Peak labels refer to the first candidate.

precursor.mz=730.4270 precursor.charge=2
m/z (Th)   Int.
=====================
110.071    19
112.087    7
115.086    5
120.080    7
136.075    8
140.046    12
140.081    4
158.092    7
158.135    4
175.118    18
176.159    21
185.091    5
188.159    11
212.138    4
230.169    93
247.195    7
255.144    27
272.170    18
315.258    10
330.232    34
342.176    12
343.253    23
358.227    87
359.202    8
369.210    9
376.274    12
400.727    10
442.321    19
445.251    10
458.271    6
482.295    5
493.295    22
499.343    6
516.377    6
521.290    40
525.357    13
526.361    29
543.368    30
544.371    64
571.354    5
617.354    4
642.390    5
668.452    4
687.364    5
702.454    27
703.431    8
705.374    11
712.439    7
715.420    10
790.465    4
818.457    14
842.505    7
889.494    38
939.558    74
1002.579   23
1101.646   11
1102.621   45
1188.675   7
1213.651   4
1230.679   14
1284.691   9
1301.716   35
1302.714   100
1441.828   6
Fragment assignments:
112.087: Imm-R-NH3
136.075: Imm-Y
158.092: y1-NH3
175.118: y1
185.091: internal PS
230.169: tag ion
255.144: y2-NH3
272.170: y2
330.232: a1
342.176: y3-NH3
358.227: b1
359.202: y3
369.210: internal PSLA
458.271: y4
482.295: internal PSLAL
493.295: a2
521.290: b2
571.354: y5
642.390: y6
687.364: b4-H2O
705.374: b4
790.465: a5
818.457: b5
842.505: y8
889.494: b6
939.558: y9
1002.579: b7
1101.646: b8
1102.621: y10
1188.675: b9
First choice: (tmt)-QYPSLALVSPR
Estimated probability: 99%
PTMs: a TMT 6/10/11-plex tag on the N-terminus | Elemental formula: C64[13C]4H111N16[15N]O18 | Theoretical neutral mass: 1458.8398 Da | Error: -0.2 ppm | Intensity explained: 54% | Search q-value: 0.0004 | Stretches of unproven order: none

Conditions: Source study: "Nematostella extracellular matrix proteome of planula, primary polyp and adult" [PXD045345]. The sample was taken from Nematostella vectensis. The sample: material: decellularized mesoglea (extracellular matrix). Enzymatic digestion was performed using trypsin. Instrument used: Q Exactive.